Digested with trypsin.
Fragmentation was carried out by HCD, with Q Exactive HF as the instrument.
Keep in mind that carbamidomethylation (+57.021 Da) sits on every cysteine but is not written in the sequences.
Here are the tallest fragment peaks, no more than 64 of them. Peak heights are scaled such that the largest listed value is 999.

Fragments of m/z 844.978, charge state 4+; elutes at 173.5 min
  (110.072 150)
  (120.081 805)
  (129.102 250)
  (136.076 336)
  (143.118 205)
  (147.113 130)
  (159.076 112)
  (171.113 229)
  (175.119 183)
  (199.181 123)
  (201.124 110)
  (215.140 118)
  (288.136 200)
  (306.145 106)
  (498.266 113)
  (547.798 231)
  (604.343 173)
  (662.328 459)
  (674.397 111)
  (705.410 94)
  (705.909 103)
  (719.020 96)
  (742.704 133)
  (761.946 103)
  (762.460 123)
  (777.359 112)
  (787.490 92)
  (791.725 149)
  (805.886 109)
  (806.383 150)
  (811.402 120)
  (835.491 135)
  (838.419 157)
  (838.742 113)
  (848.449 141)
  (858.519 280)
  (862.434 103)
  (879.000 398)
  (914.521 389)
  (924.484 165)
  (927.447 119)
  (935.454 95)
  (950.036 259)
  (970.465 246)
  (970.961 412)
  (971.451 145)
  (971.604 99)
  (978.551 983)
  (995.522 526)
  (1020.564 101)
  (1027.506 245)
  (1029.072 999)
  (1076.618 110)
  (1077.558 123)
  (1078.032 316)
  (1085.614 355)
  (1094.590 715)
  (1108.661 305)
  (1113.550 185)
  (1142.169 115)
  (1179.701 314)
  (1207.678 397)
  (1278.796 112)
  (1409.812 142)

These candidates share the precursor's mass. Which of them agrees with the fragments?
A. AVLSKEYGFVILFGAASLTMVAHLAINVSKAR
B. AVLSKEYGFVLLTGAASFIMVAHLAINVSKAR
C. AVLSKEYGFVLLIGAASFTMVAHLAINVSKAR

Pick B, AVLSKEYGFVLLTGAASFIMVAHLAINVSKAR. Number of matched b and y ions: 20 for A, 26 for B and 20 for C.

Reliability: very high, 99%
Marked peaks:
- 110.072: imm. H
- 120.081: imm. F
- 136.076: imm. Y
- 143.118: a2
- 159.076: int TG
- 171.113: b2
- 175.119: y1
- 201.124: int LS
- 215.140: int LT
- 288.136: int ASF-H2O
- 306.145: int ASF
- 498.266: b9^2
- 547.798: b10^2
- 604.343: b11^2
- 674.397: y6
- 705.410: y13^2
- 705.909: y13^2 13C
- 761.946: y14^2
- 787.490: y7
- 835.491: y15^2
- 848.449: b8
- 858.519: y8
- 879.000: y16^2
- 914.521: y17^2
- 950.036: y18^2
- 971.604: y9
- 978.551: y19^2
- 995.522: b9
- 1020.564: y20-NH3^2
- 1029.072: y20^2
- 1076.618: y21-H2O^2
- 1077.558: b10-NH3
- 1085.614: y21^2
- 1094.590: b10
- 1108.661: y10
- 1142.169: y22^2
- 1179.701: y11
- 1207.678: b11
- 1409.812: y13